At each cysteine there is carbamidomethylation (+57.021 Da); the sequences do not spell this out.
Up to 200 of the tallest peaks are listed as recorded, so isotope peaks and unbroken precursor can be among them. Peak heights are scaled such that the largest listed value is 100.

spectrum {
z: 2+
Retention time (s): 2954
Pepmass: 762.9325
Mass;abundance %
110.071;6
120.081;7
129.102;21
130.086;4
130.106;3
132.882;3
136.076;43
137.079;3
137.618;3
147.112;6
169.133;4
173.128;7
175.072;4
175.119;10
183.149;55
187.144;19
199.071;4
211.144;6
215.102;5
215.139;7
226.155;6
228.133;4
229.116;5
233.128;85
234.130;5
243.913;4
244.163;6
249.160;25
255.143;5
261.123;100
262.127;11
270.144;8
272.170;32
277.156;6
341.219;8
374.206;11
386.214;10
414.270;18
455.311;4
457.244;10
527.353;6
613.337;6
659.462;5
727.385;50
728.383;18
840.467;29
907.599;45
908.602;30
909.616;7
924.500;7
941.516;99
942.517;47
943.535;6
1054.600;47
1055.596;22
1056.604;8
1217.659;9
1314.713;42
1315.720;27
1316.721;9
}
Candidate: PIPYITINNLNPR
Confidence in the match: high, 99%
Chemical formula: C70H113N19O19
Error: +2.9 ppm
Explained intensity: 78%
Bond coverage: 10 of 12
Protein: Pregnancy-specific beta-1-glycoprotein 9 (PSG9, Q00887)
Protein positions: 240-252
Order not shown by the fragments: P1-I2, N9-L10
Peak identities: immonium Y = 136.08, immonium Y isotope = 137.08, y1+ = 175.12, a2+ = 183.15, IT-CO internal = 187.14, b2+ = 211.14, IT internal = 215.14, IN internal = 228.13, PY-CO internal = 233.13, PY-CO internal isotope = 234.13, YI-CO internal = 249.16, y2-NH3+ = 255.14, PY internal = 261.12, PY internal isotope = 262.13, y2+ = 272.17, YI internal = 277.16, IPY internal = 374.21, y3+ = 386.21, y5+ = 613.34, y6+ = 727.39, y6+ isotope = 728.38, y7+ = 840.47, y8-NH3+ = 924.50, y8+ = 941.52, y8+ isotope = 942.52, y9+ = 1054.60, y9+ isotope = 1055.60, y9+ 2nd isotope = 1056.60, y10+ = 1217.66, y11+ = 1314.71, y11+ isotope = 1315.72, y11+ 2nd isotope = 1316.72

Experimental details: Origin (species): Homo sapiens. The peptide ions were fragmented by HCD.